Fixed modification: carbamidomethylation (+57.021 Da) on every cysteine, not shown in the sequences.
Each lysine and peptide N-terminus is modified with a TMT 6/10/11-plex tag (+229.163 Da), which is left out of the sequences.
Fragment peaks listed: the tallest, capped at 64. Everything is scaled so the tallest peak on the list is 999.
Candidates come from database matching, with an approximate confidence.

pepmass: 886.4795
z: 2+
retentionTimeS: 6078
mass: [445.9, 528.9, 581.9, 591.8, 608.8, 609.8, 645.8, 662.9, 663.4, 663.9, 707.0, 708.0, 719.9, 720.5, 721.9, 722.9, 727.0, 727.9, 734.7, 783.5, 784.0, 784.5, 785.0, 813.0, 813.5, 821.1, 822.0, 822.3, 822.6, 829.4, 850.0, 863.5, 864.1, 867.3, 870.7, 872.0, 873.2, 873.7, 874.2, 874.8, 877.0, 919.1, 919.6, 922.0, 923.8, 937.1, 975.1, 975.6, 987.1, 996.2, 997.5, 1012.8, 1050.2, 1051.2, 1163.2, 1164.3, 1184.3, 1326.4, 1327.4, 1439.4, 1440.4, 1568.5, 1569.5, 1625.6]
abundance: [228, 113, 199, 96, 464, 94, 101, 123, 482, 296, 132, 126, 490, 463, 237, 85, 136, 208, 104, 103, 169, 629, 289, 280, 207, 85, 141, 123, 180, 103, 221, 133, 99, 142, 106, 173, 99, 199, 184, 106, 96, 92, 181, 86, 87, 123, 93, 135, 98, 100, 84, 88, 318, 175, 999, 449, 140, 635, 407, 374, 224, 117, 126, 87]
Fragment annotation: y_4 = 445.9; b_2 = 528.9; y_5 = 608.8; y_5 isotope = 609.8; y_6 = 721.9; y_6 isotope = 722.9; b_5 = 850.0; p-H2O 2+ = 877.0; b_6-H2O = 919.1; y_8 = 922.0; b_6 = 937.1; b_7 = 1050.2; b_7 isotope = 1051.2; b_8 = 1163.2; b_8 isotope = 1164.3; b_9 = 1326.4; b_9 isotope = 1327.4; b_10 = 1439.4; b_10 isotope = 1440.4; b_11 = 1568.5; b_11 isotope = 1569.5; b_12 = 1625.6
Best hit: LWTGYSLLYLEGQ
Confidence: 0.99
Precursor error: +2.8 ppm
Matched intensity: 43%
Bonds covered: 9 of 12
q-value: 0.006
Protein: Collagen alpha-4(IV) chain (COL4A4, P53420)
Location: 1487-1499
Observed mass: 1770.944 Da
Cleavage: one end was not made by the enzyme
Stretches of unproven order: L1-W2, T3-Y5

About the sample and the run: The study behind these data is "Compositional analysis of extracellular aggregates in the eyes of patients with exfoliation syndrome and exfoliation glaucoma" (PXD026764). In terms of species, the sample is from Homo sapiens. Capsules decellularized, lysed in SDS, S-trap trypsin digestion, TMT 11-plex labeling, pH 9 reversed-phase step elution by ACN percentage, then low-pH C18 nanoLC on Orbitrap Fusion with MS3 reporter detection. The sample: material: lens capsule; fraction: 35% acetonitrile elution step. Digestion was done with trypsin. Fragmentation: CID; instrument: Orbitrap Fusion. Expect fragment mass errors of up to 0.5 m/z.